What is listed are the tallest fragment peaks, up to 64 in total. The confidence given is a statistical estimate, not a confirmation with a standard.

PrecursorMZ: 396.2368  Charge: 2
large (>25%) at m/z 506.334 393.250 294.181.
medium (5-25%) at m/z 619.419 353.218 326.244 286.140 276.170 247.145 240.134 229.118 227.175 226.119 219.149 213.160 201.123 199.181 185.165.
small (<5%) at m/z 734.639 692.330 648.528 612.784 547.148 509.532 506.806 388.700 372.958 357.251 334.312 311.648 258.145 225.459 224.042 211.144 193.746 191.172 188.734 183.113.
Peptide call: GDIIVFK
Confidence in the match: 0.99
Formula: C38H62N8O10
Error: +0.2 ppm
Backbone bonds with an ion: 4 of 6
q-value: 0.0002
Species: Chlorobaculum tepidum
Neutral mass: 790.459 Da
Assigned peaks:
294.181 y2
393.250 y3
506.334 y4
227.175 int. II
219.149 int. VF-CO
199.181 int. II-CO
201.123 int. DI-CO
213.160 int. IV
185.165 int. IV-CO
276.170 y2-H2O
619.419 y5
286.140 b3
326.244 int. IIV
247.145 int. VF
229.118 int. DI
258.145 a3

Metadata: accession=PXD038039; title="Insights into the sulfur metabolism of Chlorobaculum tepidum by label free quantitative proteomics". The sample was obtained from Chlorobaculum tepidum TLS. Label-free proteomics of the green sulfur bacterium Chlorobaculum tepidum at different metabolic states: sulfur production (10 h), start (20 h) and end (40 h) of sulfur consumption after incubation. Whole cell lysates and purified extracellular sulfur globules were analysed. Conditions of this sample: material: extracellular sulfur globules; time: 20 hours post incubation. Proteolysis: trypsin. Fragmentation by HCD.